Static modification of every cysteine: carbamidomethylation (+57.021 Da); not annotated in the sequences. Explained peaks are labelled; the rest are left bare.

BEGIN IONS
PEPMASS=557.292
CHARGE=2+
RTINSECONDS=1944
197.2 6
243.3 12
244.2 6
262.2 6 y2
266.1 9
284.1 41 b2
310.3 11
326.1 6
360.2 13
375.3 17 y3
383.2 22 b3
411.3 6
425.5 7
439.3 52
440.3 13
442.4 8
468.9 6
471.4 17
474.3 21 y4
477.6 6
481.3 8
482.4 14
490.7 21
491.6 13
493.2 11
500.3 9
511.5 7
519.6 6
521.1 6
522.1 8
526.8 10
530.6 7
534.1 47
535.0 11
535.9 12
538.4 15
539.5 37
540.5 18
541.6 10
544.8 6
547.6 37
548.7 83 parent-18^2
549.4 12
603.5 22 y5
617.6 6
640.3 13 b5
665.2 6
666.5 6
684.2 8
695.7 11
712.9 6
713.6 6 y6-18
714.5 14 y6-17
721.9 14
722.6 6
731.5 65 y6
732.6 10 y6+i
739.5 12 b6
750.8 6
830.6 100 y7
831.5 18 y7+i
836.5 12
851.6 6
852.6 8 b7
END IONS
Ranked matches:
* [+26.0157]-EQVQEVLDK	0.85
Modifications: an acetaldehyde adduct on the N-terminus; Calculated mass: 1112.5714 Da; Matched intensity: 44%; Cleavages seen: 6 of 8; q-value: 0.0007

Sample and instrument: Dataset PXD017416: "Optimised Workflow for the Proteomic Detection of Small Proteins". The biological source of the sample is Bacillus subtilis subsp. subtilis str. 168. Sample conditions: strain: 168 trp+; material: cells (intracellular proteins); extract: Lys-C digest; method: LTQ Orbitrap Elite, CID. Fragmentation = CID. Expect fragment mass errors of up to 0.5 m/z.